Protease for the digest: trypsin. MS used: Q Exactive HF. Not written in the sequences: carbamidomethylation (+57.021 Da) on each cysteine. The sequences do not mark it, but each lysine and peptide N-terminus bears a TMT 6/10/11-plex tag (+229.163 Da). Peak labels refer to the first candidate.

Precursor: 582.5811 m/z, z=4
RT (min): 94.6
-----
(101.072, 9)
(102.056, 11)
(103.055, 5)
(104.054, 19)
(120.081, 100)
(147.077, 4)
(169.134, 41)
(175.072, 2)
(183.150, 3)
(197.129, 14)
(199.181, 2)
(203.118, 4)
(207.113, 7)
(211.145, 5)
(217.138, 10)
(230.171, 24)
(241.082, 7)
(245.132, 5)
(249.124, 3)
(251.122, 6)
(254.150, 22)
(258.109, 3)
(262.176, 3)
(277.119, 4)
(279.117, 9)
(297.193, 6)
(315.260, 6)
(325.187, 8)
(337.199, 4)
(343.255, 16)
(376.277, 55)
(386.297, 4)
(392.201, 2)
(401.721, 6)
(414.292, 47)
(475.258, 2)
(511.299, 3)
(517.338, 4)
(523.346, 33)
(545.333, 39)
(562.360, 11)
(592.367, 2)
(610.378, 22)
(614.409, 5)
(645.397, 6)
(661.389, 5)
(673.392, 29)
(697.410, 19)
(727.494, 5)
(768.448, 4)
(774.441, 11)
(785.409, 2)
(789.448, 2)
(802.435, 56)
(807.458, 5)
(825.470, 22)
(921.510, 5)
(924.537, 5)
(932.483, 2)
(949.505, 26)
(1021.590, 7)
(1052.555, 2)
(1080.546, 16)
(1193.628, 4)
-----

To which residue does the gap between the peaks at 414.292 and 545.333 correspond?
Gap 131.041: methionine (M), residue mass 131.040.

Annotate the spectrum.
376.277 (y1 +K), 523.346 (y2 +F), 262.176 (y2^2+), 610.378 (y3 +S), 697.410 (y4 +S), 768.448 (y5 +A), 825.470 (y6 +G), 924.537 (y7 +V), 1021.590 (y8 +P), 511.299 (y8^2+), 343.255 (b1 +L), 414.292 (b2 +A), 545.333 (b3 +M), 673.392 (b4 +Q), 802.435 (b5 +E), 949.505 (b6 +F), 1080.546 (b7 +M), 1193.628 (b8 +I), 592.367 (y3-H2O), 807.458 (y6-H2O), 785.409 (b5-NH3), 932.483 (b6-NH3), 315.260 (a1), 386.297 (a2), 517.338 (a3), 645.397 (a4), 774.441 (a5), 921.510 (a6), 1052.555 (a7), 147.077 (int. SS-CO), 169.134 (int. PV-CO), 175.072 (int. SS), 183.150 (int. LP-CO), 197.129 (int. PV), 211.145 (int. LP), 217.138 (int. MI-CO), 245.132 (int. MI), 249.124 (int. EF-CO), 251.122 (int. FM-CO), 254.150 (int. PVG), 258.109 (int. QE), 277.119 (int. EF), 279.117 (int. FM), 325.187 (int. PVGA), 392.201 (int. FMI), 101.072 (Imm-Q), 102.056 (Imm-E), 104.054 (Imm-M), 120.081 (Imm-F), 230.171 (intact tag)

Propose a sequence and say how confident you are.
LAMQEFMILPVGASSFK
Match confidence: near certain

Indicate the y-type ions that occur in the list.
y1, y2, y3, y4, y5, y6, y7 and y8.